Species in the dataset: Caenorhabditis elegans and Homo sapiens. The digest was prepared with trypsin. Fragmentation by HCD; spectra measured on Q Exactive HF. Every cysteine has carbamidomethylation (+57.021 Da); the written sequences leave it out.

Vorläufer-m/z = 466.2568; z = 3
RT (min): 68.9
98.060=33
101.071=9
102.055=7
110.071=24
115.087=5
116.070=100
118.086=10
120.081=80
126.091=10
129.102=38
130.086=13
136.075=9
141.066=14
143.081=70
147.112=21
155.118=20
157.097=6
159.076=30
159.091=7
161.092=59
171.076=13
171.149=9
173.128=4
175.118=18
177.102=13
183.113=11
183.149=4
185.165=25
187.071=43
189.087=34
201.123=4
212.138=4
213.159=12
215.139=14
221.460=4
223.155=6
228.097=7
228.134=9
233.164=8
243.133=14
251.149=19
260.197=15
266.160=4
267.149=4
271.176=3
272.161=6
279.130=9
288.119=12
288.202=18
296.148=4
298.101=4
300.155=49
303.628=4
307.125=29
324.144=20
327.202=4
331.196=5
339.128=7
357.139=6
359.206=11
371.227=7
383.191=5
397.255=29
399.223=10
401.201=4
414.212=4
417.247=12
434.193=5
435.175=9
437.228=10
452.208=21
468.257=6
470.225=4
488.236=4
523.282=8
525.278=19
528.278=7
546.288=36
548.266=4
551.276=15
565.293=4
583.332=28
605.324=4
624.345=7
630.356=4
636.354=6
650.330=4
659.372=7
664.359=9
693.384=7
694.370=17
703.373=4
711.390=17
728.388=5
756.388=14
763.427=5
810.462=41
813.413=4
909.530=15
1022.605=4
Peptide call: STGELVVQWHLK
Estimated probability: 99%
Modifications: none
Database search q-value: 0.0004
Species: Homo sapiens
Measured neutral mass: 1395.749 Da
Order taken from the database: S1-T2, G3-E4
Fragment annotation:
161.092	a2
300.155	int. GEL
810.462	y6
129.102	y1-H2O
189.087	b2
397.255	y3
583.332	y4
110.071	immonium H
147.112	y1
711.390	y5
694.370	y5-NH3
909.530	y7
260.197	y2
551.276	int. VQWH
171.076	b2-H2O
130.086	y1-NH3
288.119	int. TGE
437.228	int. WHL
399.223	int. GELV
101.071	immonium Q
102.055	immonium E
228.097	b3-H2O
159.091	immonium W
357.139	b4-H2O
488.236	b5
414.212	int. VQW
470.225	b5-H2O
401.201	int. TGEL
327.202	int. VVQ
1022.605	y8